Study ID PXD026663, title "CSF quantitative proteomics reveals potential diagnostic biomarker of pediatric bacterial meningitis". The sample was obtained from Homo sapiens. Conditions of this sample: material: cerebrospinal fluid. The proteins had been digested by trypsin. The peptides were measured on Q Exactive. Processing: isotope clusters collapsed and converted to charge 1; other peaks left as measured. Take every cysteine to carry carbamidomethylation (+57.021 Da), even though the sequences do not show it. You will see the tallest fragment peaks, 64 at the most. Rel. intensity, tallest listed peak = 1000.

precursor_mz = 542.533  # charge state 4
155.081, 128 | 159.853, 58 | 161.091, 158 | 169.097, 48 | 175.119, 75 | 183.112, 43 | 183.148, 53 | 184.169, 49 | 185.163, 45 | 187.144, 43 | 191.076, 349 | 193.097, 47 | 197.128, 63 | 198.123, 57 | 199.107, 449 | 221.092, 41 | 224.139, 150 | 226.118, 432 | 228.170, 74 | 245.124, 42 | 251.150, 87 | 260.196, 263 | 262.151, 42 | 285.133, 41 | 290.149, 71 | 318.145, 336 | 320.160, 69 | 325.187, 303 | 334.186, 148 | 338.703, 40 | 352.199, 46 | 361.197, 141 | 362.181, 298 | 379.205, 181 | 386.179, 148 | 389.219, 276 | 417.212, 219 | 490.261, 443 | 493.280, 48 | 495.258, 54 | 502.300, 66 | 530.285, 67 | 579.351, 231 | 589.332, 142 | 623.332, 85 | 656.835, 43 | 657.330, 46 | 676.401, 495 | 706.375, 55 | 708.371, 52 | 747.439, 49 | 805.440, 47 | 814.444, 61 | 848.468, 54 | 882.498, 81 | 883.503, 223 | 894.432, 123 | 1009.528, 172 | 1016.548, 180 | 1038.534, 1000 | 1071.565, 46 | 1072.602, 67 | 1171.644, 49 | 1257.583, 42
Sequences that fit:
1. QLHPAGATIHFSCAPGYVLK [highly likely]
Formula: C99H151N27O26S; Theoretical neutral mass: 2166.1044 Da; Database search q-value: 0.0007; Protein: Seizure protein 6 homolog (SEZ6, Q53EL9); Precursor neutral mass: 2166.103 Da; Residues whose order the peaks leave open: Q1-H3, P4-C13, G16-V18, L19-K20
Labelled peaks:
155.081, 128 (none) | 159.853, 58 (none) | 161.091, 158 (none) | 169.097, 48 (none) | 175.119, 75 (none) | 183.112, 43 (none) | 183.148, 53 (none) | 184.169, 49 (none) | 185.163, 45 (none) | 187.144, 43 (none) | 191.076, 349 (none) | 193.097, 47 (none) | 197.128, 63 (none) | 198.123, 57 (none) | 199.107, 449 (none) | 221.092, 41 (none) | 224.139, 150 (b_2-H2O+) | 226.118, 432 (PAG internal) | 228.170, 74 (none) | 245.124, 42 (none) | 251.150, 87 (none) | 260.196, 263 (y_2+) | 262.151, 42 (none) | 285.133, 41 (none) | 290.149, 71 (none) | 318.145, 336 (PGY internal) | 320.160, 69 (GYV internal) | 325.187, 303 (none) | 334.186, 148 (TIH-H2O internal) | 338.703, 40 (y_6++) | 352.199, 46 (TIH internal) | 361.197, 141 (b_3-H2O+) | 362.181, 298 (b_3-NH3+) | 379.205, 181 (b_3+) | 386.179, 148 (none) | 389.219, 276 (none) | 417.212, 219 (PGYV internal) | 490.261, 443 (none) | 493.280, 48 (none) | 495.258, 54 (none) | 502.300, 66 (none) | 530.285, 67 (none) | 579.351, 231 (y_5+) | 589.332, 142 (none) | 623.332, 85 (none) | 656.835, 43 (none) | 657.330, 46 (none) | 676.401, 495 (y_6+) | 706.375, 55 (none) | 708.371, 52 (none) | 747.439, 49 (y_7+) | 805.440, 47 (none) | 814.444, 61 (none) | 848.468, 54 (none) | 882.498, 81 (none) | 883.503, 223 (none) | 894.432, 123 (none) | 1009.528, 172 (b_10-NH3+) | 1016.548, 180 (none) | 1038.534, 1000 (none) | 1071.565, 46 (none) | 1072.602, 67 (none) | 1171.644, 49 (none) | 1257.583, 42 (none)